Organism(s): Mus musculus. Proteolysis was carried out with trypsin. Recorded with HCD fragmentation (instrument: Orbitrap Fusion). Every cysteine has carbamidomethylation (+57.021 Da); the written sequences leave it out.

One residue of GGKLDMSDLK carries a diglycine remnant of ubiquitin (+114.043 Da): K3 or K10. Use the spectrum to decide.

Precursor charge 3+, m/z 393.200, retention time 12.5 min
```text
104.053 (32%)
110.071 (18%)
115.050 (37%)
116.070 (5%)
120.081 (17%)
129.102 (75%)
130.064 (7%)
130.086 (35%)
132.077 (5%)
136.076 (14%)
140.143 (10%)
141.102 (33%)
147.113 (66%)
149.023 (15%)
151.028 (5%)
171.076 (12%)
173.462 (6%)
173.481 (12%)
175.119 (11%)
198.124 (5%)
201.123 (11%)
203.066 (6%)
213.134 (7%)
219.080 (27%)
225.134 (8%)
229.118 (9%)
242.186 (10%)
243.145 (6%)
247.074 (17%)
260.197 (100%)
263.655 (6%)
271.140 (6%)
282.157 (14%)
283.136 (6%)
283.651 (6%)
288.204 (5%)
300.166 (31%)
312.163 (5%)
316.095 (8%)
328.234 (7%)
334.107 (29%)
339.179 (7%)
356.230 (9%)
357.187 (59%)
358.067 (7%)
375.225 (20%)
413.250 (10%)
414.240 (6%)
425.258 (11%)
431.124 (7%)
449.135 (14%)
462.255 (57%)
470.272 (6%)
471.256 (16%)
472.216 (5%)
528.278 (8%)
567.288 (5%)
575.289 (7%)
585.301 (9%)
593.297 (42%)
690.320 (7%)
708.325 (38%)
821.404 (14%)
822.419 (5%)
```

The answer is K3, corresponding to GGK(gg)LDMSDLK. There is a fit between y1 at 147.113, y2 at 260.197 and b3 at 357.187 and K3, and none between y1 at 147.113, y2 at 260.197 and b3 at 357.187 and K10.

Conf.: near certain, 99%
Peak annotations:
m/z 147.113: y1 +K
m/z 260.197: y2 +L
m/z 375.225: y3 +D
m/z 462.255: y4 +S
m/z 593.297: y5 +M
m/z 708.325: y6 +D
m/z 821.404: y7 +L
m/z 115.050: b2 +GG
m/z 357.187: b3 +K(gg)
m/z 470.272: b4 +L
m/z 585.301: b5 +D
m/z 129.102: y1-H2O
m/z 130.086: y1-NH3
m/z 242.186: y2-H2O
m/z 575.289: y5-H2O
m/z 690.320: y6-H2O
m/z 339.179: b3-H2O
m/z 567.288: b5-H2O
m/z 201.123: int. LD-CO
m/z 203.066: int. SD
m/z 219.080: int. MS
m/z 229.118: int. LD
m/z 247.074: int. DM
m/z 300.166: int. GK(gg)
m/z 316.095: int. DMS-H2O
m/z 328.234: int. K(gg)L-CO
m/z 334.107: int. DMS
m/z 356.230: int. K(gg)L
m/z 413.250: int. GK(gg)L
m/z 449.135: int. DMSD
m/z 471.256: int. K(gg)LD
m/z 528.278: int. GK(gg)LD
m/z 104.053: imm(M)